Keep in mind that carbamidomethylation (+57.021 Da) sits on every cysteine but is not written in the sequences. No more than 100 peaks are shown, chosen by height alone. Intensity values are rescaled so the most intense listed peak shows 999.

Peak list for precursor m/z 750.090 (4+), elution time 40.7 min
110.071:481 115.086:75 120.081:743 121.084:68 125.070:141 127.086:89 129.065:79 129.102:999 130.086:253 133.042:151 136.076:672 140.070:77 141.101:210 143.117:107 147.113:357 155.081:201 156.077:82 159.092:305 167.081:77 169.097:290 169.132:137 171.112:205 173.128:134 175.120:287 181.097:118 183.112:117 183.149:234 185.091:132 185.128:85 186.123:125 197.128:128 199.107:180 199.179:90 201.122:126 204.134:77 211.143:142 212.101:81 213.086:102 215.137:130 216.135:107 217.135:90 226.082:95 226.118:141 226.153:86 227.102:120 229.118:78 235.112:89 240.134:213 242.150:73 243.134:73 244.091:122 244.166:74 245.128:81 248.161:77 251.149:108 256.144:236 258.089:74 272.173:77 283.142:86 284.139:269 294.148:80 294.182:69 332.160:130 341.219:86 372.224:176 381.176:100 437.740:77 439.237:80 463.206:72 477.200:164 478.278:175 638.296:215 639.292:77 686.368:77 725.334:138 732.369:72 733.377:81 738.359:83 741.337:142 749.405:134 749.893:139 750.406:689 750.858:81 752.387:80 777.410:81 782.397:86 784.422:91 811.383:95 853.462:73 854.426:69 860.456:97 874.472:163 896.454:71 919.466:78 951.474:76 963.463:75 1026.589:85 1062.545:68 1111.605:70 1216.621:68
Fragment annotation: y1 +K at 147.113 | y2 +F at 294.182 | y5 +PCS at 638.296 | y6 +S at 725.334 | b2 +PW at 284.139 | y1-H2O at 129.102 | y1-NH3 at 130.086 | a2 at 256.144 | internal-SFP at 332.160 | immonium H at 110.071 | immonium F at 120.081 | immonium C(cam) at 133.042 | immonium Y at 136.076 | immonium W at 159.092 | immonium F M+1 at 121.084
Plausible peptides:
#1 PWLSSSFPAYMSKTQCYHTSPCSFK 60%
#2 other 40%

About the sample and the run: Experimental condition: run type: standard. The technique used to fragment the peptides was HCD. Sample: chemically synthesised peptides.